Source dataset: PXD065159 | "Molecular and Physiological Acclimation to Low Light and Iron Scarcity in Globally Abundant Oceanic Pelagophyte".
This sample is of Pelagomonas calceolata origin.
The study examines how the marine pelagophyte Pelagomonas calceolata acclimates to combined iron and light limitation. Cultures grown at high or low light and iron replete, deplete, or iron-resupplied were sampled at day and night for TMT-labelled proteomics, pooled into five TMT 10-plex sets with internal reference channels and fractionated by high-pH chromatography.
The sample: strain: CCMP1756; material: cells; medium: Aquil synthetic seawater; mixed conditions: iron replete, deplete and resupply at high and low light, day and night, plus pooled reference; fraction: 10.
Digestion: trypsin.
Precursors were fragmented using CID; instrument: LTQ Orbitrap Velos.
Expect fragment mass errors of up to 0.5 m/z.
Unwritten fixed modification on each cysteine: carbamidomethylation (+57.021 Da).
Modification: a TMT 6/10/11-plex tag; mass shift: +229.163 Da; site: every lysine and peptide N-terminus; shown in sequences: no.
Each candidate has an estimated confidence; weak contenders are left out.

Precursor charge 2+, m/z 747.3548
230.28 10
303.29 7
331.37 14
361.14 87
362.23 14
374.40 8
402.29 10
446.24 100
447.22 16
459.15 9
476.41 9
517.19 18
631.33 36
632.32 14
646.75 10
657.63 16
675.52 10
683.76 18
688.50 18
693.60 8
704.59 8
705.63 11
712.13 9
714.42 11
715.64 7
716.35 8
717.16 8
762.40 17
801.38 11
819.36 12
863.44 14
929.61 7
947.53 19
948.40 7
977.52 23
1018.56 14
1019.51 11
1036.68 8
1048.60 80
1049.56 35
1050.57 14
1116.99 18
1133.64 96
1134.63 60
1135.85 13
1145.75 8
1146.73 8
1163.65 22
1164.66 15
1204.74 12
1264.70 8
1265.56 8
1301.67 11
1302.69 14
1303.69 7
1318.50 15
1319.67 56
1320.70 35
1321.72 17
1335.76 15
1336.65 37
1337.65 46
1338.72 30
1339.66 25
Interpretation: TDANTSQADADR, 0.99
PTMs: only the fixed ones
Molecular formula: C55[13C]4H97N18[15N]O26
Calculated mass: 1492.6957 Da
Mass error: -0.4 ppm
Backbone bonds with an ion: 11 of 11
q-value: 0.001
Observed mass: 1492.695 Da
Ion assignments: 303.29 a1 | 331.37 b1 | 361.14 y3 | 362.23 y3 iso1 | 446.24 b2 | 447.22 b2 iso1 | 459.15 y4-NH3 | 476.41 y4 | 517.19 b3 | 631.33 b4 | 632.32 b4 iso1 | 675.52 y6 | 704.59 a5 | 714.42 b5-H2O | 762.40 y7 | 801.38 b6-H2O | 819.36 b6 | 863.44 y8 | 929.61 b7-H2O | 947.53 b7 | 948.40 b7 iso1 | 977.52 y9 | 1018.56 b8 | 1048.60 y10 | 1049.56 y10 iso1 | 1133.64 b9 | 1134.63 b9 iso1 | 1163.65 y11 | 1164.66 y11 iso1 | 1204.74 b10 | 1301.67 b11-H2O | 1302.69 b11-NH3 | 1303.69 b11-NH3 iso1 | 1319.67 b11 | 1320.70 b11 iso1